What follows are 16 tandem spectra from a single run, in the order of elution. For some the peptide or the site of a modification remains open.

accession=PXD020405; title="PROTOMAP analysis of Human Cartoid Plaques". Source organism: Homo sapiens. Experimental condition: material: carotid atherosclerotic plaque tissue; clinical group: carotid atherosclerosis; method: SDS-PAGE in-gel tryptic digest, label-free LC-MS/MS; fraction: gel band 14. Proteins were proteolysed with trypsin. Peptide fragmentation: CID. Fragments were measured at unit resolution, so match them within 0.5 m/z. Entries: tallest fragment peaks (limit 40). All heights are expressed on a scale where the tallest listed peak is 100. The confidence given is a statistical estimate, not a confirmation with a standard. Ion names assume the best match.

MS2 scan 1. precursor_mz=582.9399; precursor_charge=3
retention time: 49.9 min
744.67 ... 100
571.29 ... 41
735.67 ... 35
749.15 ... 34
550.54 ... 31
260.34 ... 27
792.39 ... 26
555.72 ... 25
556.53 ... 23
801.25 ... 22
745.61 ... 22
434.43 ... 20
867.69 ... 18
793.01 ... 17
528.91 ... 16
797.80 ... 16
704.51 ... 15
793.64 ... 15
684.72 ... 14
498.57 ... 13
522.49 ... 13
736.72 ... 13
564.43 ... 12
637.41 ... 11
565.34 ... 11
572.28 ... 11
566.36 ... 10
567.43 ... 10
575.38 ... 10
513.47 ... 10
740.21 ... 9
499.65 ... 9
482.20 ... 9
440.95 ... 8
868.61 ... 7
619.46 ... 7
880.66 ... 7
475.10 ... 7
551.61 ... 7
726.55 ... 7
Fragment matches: 744.67 b11^2+ | 735.67 b11-H2O^2+ | 749.15 y11^2+ | 260.34 y2 | 801.25 b12^2+ | 434.43 y6^2+ | 867.69 y6 | 704.51 y5 | 684.72 y10^2+ | 498.57 y7^2+ | 522.49 b8^2+ | 637.41 b5 | 575.38 y4 | 513.47 b8-H2O^2+ | 440.95 b7^2+ | 868.61 y6 iso1 | 619.46 b5-H2O | 880.66 b7
Top hit: YSEKEDKYEE[Carbamidomethyl]EIK
Probability: 35%
Alternative assignments: YSEKEDKYEEE[Carbamidomethyl]IK (35%)

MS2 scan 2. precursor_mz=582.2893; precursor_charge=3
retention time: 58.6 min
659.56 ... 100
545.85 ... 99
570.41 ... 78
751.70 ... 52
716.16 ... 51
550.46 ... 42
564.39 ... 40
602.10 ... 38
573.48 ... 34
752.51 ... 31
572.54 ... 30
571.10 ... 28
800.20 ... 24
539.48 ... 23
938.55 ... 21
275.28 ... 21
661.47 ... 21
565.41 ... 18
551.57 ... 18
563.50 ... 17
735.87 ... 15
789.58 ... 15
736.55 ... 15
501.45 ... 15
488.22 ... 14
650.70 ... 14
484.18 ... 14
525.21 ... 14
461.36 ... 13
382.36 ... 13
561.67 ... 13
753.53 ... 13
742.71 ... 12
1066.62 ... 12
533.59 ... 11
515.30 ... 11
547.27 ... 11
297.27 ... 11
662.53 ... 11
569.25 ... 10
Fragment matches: 659.56 y11^2+ | 751.70 y13^2+ | 716.16 y12^2+ | 602.10 y10^2+ | 800.20 b14^2+ | 539.48 y14^3+ | 938.55 b8-H2O | 275.28 y2 | 661.47 y6 | 735.87 b13^2+ | 789.58 y7 | 501.45 y13^3+ | 488.22 y8^2+ | 461.36 y4 | 742.71 y13-H2O^2+ | 1066.62 b9-H2O | 297.27 b3-H2O | 662.53 y6 iso1
Top hit: ENAIDRAE[Carbamidomethyl]QAEADKK
Probability: 40%
Alternative assignments: ENALDRAE[Carbamidomethyl]QAEADKK (40%); ENAID[Carbamidomethyl]RAEQAEADKK (5%)

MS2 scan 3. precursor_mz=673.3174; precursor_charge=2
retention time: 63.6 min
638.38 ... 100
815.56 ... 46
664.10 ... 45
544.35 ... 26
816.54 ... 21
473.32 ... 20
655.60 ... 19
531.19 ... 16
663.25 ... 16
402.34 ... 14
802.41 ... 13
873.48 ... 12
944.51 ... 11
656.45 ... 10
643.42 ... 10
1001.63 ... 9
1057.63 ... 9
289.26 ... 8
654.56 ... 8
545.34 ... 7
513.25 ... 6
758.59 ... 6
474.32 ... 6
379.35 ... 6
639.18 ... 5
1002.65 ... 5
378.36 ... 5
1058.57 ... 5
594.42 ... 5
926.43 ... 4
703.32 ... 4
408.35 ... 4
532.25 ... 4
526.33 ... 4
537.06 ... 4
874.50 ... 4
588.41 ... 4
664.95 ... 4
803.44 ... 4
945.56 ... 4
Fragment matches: 815.56 y8 | 664.10 prec-H2O^2+ | 544.35 y5 | 816.54 y8 iso1 | 473.32 y4 | 531.19 b5 | 402.34 y3 | 802.41 b8 | 873.48 b9 | 944.51 b10 | 643.42 y6 | 1001.63 y9 | 1057.63 b11 | 289.26 y2 | 545.34 y5 iso1 | 513.25 b5-H2O | 758.59 y7 | 474.32 y4 iso1 | 1002.65 y9 iso1 | 1058.57 b11 iso1 | 594.42 y11^2+ | 926.43 b10-H2O | 703.32 b7 | 408.35 y8^2+ | 532.25 b5 iso1 | 526.33 y5-H2O | 537.06 y10^2+ | 874.50 b9 iso1 | 588.41 b6 | 803.44 b8 iso1 | 945.56 b10 iso1
Top hit: ASDAE[Carbamidomethyl]GDVAALNR
Probability: 30%
Alternative assignments: ASD[Carbamidomethyl]AEGDVAALNR (5%)

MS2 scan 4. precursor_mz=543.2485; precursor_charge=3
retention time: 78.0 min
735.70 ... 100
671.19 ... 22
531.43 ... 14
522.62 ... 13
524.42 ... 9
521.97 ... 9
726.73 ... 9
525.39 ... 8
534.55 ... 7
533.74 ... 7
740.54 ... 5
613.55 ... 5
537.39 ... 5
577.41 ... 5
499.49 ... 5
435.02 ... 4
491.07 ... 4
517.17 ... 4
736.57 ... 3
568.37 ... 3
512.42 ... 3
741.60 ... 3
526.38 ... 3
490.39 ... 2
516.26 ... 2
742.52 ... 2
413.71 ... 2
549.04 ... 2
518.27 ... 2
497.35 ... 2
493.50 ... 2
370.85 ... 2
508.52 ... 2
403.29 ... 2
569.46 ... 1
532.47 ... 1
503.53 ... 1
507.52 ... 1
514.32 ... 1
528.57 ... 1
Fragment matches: 735.70 y12^2+ | 671.19 y11^2+ | 524.42 y13^3+ | 726.73 y12-H2O^2+ | 740.54 y6 | 577.41 y5 | 499.49 y8^2+ | 435.02 y7^2+ | 490.39 y4 | 549.04 y9^2+
Top hit: GTEDEVEKYSES[Formyl]VK
Probability: 70%
Alternative assignments: GTEDEVEKYS[Formyl]ESVK (15%)

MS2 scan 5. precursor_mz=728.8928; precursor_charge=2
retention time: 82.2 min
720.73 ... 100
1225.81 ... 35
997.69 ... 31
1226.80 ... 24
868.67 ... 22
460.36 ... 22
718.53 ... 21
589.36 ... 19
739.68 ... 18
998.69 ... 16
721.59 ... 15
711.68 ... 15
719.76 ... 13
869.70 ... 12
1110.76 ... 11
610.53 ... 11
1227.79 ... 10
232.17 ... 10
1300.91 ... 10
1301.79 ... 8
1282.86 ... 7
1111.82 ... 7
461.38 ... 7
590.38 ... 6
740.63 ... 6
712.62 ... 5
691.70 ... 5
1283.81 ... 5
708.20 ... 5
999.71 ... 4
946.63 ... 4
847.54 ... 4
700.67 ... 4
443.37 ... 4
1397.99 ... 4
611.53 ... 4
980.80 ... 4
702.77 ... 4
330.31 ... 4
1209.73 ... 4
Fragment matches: nothing assigned
Top hit: no peptide assigned

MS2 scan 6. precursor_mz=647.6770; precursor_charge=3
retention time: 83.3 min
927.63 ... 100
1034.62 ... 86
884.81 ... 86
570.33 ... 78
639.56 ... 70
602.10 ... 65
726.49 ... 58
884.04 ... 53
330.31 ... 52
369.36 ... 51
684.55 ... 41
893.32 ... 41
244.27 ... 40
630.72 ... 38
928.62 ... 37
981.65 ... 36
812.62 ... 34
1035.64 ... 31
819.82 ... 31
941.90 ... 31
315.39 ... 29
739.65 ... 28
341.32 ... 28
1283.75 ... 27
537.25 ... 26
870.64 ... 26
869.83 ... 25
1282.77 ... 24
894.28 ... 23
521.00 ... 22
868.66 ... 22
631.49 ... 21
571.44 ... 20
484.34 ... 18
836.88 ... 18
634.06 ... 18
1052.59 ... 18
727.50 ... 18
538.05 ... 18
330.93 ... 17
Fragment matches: 602.10 y9^2+ | 884.04 b14^2+ | 330.31 y5^2+ | 893.32 y14^2+ | 819.82 b13^2+ | 739.65 b6 | 537.25 y8^2+ | 1282.77 b10 | 868.66 b7 | 836.88 y13^2+
Top hit: RIQLVEEELD[Carbamidomethyl]RAQER
Probability: 35%
Alternative assignments: RIQLVEEE[Carbamidomethyl]LDRAQER (35%)

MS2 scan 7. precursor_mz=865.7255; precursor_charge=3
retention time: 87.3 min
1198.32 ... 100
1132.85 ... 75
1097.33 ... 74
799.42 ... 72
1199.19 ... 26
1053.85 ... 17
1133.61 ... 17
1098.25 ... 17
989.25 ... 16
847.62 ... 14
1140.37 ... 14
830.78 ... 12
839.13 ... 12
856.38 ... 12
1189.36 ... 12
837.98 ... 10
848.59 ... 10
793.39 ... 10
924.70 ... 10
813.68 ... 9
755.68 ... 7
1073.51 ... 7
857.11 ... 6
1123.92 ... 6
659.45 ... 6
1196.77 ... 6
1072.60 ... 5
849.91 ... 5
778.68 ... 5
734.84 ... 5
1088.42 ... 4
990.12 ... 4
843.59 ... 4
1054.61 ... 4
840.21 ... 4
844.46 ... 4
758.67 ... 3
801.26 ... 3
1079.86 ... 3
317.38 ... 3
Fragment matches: nothing assigned
Top hit: no peptide assigned

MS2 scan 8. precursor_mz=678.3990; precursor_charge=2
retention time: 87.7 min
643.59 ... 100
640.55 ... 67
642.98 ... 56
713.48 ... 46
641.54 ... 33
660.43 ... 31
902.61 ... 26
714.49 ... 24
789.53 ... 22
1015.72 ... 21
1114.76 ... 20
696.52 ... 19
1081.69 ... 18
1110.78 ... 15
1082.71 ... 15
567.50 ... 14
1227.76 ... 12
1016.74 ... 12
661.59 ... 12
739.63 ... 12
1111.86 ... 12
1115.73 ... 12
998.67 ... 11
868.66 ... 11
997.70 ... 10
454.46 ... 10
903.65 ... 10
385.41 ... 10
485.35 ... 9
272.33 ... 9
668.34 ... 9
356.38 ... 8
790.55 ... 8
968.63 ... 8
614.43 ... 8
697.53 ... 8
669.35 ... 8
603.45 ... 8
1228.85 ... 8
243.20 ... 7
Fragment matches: 660.43 y5 | 902.61 y7 | 789.53 y6 | 1015.72 y8 | 1114.76 y9 | 696.52 b6 | 567.50 b5 | 1227.76 y10 | 1016.74 y8 iso1 | 661.59 y5 iso1 | 1115.73 y9 iso1 | 998.67 y8-NH3 | 997.70 y8-H2O | 454.46 b4 | 903.65 y7 iso1 | 790.55 y6 iso1 | 614.43 y10^2+ | 697.53 b6 iso1 | 603.45 y4 | 1228.85 y10 iso1
Top hit: KLVILEGE[Carbamidomethyl]LER
Probability: 40%
Alternative assignments: KLVILEGELE[Carbamidomethyl]R (30%)

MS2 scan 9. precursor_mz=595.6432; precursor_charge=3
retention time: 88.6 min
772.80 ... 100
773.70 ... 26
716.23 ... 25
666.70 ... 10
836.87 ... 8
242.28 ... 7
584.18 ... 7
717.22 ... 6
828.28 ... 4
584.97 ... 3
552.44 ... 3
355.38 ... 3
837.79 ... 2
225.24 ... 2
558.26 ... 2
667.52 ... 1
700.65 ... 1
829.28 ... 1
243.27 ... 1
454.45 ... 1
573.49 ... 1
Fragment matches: 772.80 y12^2+ | 716.23 y11^2+ | 666.70 y10^2+ | 836.87 y13^2+ | 242.28 b2 | 355.38 b3 | 454.45 b4
Top hit: IQLVE[Carbamidomethyl]EELDRAQER
Probability: 25%
Alternative assignments: IQLVEEELD[Carbamidomethyl]RAQER (5%)

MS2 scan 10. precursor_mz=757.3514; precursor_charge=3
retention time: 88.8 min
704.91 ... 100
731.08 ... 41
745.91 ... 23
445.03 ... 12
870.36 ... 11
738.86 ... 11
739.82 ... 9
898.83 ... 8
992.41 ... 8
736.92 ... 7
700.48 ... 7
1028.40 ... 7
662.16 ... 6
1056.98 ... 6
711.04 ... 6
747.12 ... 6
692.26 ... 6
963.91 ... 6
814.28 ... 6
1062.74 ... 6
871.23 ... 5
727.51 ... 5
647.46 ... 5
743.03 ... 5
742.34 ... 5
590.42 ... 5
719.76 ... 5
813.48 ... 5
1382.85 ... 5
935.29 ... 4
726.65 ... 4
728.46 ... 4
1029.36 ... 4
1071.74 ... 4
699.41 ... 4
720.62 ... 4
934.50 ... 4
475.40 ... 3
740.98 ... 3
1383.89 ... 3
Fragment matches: 704.91 y17^3+ | 445.03 b8^2+ | 870.36 b8-H2O or y14^2+ | 1062.74 b18^2+ | 742.34 b7-H2O | 590.42 y5 | 475.40 y4
Top hit: GTEDELDKYSED[Carbamidomethyl]LKDAQEK
Probability: 20%
Alternative assignments: GTEDELDKYSE[Carbamidomethyl]DLKDAQEK (20%); GTEDELDKYSEDLKD[Carbamidomethyl]AQEK (15%); GTEDELD[Carbamidomethyl]KYSEDLKDAQEK (10%)

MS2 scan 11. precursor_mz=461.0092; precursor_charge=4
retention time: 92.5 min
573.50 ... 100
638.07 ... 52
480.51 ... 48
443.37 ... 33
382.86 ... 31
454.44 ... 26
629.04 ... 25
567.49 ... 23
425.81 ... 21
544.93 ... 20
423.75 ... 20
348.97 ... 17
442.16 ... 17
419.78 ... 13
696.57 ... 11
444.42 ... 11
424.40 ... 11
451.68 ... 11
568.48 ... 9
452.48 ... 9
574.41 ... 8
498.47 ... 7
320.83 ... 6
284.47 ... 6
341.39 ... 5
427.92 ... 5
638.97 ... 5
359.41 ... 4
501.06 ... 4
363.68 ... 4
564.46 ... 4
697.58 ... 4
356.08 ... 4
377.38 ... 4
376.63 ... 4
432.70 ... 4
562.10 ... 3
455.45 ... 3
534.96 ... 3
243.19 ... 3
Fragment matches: 573.50 y9^2+ | 638.07 y10^2+ | 480.51 y7^2+ | 382.86 y9^3+ | 454.44 b4 | 629.04 y10-H2O^2+ | 567.49 b5 | 425.81 y10^3+ | 544.93 y8^2+ | 423.75 y6^2+ | 348.97 b6^2+ | 442.16 b8^2+ | 696.57 b6 | 451.68 b12^3+ | 568.48 b5 iso1 | 498.47 b9^2+ | 284.47 b5^2+ | 341.39 b3 | 359.41 y5^2+ | 697.58 b6 iso1 | 377.38 b7^2+ | 455.45 b4 iso1
Top hit: KLVILEGELERAE[Carbamidomethyl]ER
Probability: 30%
Alternative assignments: KLVILEGELERAEE[Carbamidomethyl]R (25%); KLVILEGELE[Carbamidomethyl]RAEER (15%)

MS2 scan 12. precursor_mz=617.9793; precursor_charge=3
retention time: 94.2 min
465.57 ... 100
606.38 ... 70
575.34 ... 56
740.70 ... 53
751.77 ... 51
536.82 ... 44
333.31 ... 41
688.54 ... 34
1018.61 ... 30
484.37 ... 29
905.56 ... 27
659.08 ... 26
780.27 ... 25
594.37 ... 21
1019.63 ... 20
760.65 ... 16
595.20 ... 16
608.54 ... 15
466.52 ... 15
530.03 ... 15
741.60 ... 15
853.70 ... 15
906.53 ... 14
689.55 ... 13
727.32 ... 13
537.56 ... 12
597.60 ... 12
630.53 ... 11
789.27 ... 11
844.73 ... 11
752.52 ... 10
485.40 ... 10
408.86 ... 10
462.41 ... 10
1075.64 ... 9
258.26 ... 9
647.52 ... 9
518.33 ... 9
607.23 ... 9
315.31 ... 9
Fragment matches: 465.57 y7^2+ | 575.34 y4 | 740.70 y11^2+ | 751.77 b12-H2O^2+ | 536.82 y12^3+ | 333.31 y2 | 688.54 y5 | 659.08 y10^2+ | 594.37 y9^2+ | 760.65 b12^2+ | 530.03 y8^2+ | 853.70 b13^2+ | 689.55 y5 iso1 | 630.53 b10-H2O^2+ | 844.73 b13-H2O^2+ | 408.86 y6^2+ | 462.41 y3 or b7^2+ | 518.33 b4-H2O | 315.31 y2-H2O
Top hit: EDKYEEEIKLLEE[Carbamidomethyl]K
Probability: 65%
Alternative assignments: EDKYEEEIKLLE[Carbamidomethyl]EK (10%)

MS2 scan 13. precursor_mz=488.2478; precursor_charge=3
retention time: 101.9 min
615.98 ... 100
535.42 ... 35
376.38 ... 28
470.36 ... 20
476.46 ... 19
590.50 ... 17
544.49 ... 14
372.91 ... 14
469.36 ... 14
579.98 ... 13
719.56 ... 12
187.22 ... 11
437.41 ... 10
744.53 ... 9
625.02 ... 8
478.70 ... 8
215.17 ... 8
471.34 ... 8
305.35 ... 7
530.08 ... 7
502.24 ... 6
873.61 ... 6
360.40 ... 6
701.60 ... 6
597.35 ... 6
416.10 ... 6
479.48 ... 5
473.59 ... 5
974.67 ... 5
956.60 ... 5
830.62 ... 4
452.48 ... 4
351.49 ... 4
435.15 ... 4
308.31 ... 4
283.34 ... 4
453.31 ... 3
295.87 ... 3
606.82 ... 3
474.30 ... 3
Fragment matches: 615.98 y11-H2O^2+ | 535.42 b9-H2O^2+ | 376.38 y4 | 590.50 y6 | 544.49 b9^2+ | 372.91 b6^2+ | 579.98 b10^2+ | 719.56 y7 | 187.22 a2 | 437.41 b7^2+ | 744.53 b6 | 625.02 y11^2+ | 215.17 b2 | 305.35 y3 | 530.08 y10-H2O^2+ | 502.24 b4 | 873.61 b7 | 360.40 y7^2+ | 701.60 y7-H2O | 597.35 b5-H2O | 974.67 b8 | 956.60 b8-H2O | 830.62 y8-H2O | 351.49 y7-H2O^2+ | 295.87 y6^2+
Top hit: TID[Carbamidomethyl]DLEETLASAK
Probability: 35%
Alternative assignments: TIDD[Carbamidomethyl]LEETLASAK (35%)

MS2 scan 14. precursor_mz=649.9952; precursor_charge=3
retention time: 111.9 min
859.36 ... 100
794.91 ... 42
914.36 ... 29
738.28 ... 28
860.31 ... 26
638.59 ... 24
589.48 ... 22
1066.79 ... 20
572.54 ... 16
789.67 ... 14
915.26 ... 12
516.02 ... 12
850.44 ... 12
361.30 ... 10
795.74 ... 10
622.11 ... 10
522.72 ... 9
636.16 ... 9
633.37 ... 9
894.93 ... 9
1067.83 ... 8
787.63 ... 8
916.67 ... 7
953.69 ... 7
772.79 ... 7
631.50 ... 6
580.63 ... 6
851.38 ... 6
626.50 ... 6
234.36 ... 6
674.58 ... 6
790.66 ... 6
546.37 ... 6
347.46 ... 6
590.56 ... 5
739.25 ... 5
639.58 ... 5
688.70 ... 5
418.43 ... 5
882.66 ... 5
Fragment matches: 859.36 y14^2+ | 794.91 y13^2+ | 738.28 y12^2+ | 589.48 y5 | 789.67 y7 | 516.02 y9^2+ | 361.30 b3 | 622.11 b10-H2O^2+ | 636.16 y11-H2O^2+ | 894.93 y15^2+ | 790.66 y7 iso1 | 590.56 y5 iso1 | 688.70 y6
Top hit: C[Carbamidomethyl]AELE[Carbamidomethyl]EELKTVTNNLK
Probability: 25%
Alternative assignments: C[Carbamidomethyl]AELEE[Carbamidomethyl]ELKTVTNNLK (25%); C[Carbamidomethyl]AELEEE[Carbamidomethyl]LKTVTNNLK (15%)

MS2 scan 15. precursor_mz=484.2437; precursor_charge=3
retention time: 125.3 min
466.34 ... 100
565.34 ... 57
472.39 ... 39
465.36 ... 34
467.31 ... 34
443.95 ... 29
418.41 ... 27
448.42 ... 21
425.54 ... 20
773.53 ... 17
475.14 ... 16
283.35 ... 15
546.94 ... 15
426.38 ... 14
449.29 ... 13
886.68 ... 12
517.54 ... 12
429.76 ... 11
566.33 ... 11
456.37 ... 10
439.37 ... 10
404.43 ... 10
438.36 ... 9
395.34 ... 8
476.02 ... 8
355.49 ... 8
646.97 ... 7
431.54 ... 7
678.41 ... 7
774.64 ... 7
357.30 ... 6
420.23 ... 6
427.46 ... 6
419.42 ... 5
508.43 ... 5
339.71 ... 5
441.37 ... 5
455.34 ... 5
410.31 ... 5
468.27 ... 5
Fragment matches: 565.34 y4 | 472.39 b5 | 443.95 b8^2+ | 418.41 y3 | 773.53 b7 | 283.35 y4^2+ | 546.94 y8^2+ | 886.68 b8 | 517.54 b9^2+ | 566.33 y4 iso1 | 404.43 y6^2+ | 395.34 y6-H2O^2+ | 646.97 y10^2+ | 678.41 y5 | 774.64 b7 iso1 | 419.42 y3 iso1 | 508.43 b9-H2O^2+
Top hit: ASSIID[Carbamidomethyl]ELFQDR
Probability: 60%
Alternative assignments: ASSIIDE[Carbamidomethyl]LFQDR (30%)

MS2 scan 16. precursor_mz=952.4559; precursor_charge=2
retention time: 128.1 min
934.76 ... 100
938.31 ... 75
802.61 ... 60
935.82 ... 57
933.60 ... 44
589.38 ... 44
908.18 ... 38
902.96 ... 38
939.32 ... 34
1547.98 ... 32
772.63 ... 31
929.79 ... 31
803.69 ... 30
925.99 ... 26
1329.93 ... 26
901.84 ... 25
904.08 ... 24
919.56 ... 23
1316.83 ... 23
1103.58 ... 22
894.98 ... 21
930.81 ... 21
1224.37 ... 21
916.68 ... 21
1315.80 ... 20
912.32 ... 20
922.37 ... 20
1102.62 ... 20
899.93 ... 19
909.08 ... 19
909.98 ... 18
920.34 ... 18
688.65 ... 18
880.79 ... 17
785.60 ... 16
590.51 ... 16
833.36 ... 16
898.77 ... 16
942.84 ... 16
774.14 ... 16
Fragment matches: 802.61 y7 | 589.38 y5 | 803.69 y7 iso1 | 1329.93 y11 | 1315.80 b11 | 1102.62 b9 | 688.65 y6 | 785.60 y7-NH3 | 590.51 y5 iso1 | 833.36 b7
Top hit: C[Carbamidomethyl]GDLEEELK[Formyl]NVTNNLK
Probability: 35%
Alternative assignments: [Formyl]-C[Carbamidomethyl]GDLEEELKNVTNNLK (5%)